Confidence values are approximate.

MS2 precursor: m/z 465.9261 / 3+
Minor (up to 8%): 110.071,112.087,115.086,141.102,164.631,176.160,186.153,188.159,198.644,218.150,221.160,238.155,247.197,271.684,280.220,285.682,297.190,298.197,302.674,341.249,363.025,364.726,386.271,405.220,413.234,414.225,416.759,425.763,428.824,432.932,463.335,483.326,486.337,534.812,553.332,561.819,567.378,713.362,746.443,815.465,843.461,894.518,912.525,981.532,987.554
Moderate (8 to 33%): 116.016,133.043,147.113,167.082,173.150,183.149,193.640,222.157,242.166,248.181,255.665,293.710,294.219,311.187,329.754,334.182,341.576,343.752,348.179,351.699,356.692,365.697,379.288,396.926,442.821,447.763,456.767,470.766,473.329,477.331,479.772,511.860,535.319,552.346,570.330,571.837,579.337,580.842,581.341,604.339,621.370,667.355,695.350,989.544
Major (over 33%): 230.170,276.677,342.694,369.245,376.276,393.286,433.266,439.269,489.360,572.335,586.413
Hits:
1) [TMT6plex]-RPS[Phospho]C[Carbamidomethyl]PLK[TMT6plex] (prob. 99%)
Elemental formula: C52[13C]8H105N14[15N]2O17PS; Calculated mass: 1394.7511 Da; Precursor error: +3.8 ppm; Intensity explained: 38%; Bond coverage: 6 of 6; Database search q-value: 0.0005; Order not shown by the fragments: none
Identified fragments: immonium R-NH3 at 112.087; immonium C(cam) at 133.043; b1++ at 193.640; tag ion at 230.170; b2++ at 242.166; b3-H3PO4++ at 276.677; y3++ at 293.710; b4-H3PO4++ at 356.692; y1+ at 376.276; b1+ at 386.271; b5-H3PO4++ at 405.220; p-H3PO4+++ at 433.266; y6-H3PO4++ at 456.767; b2+ at 483.326; y2+ at 489.360; b3-H3PO4+ at 552.346; y3+ at 586.413; y4+ at 746.443; y5-H3PO4+ at 815.465; y6-H3PO4+ at 912.525

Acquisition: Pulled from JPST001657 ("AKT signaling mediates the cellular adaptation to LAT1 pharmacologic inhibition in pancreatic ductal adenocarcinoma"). Sample species: Homo sapiens. Digestion enzyme: trypsin. The instrument in this experiment was Q Exactive.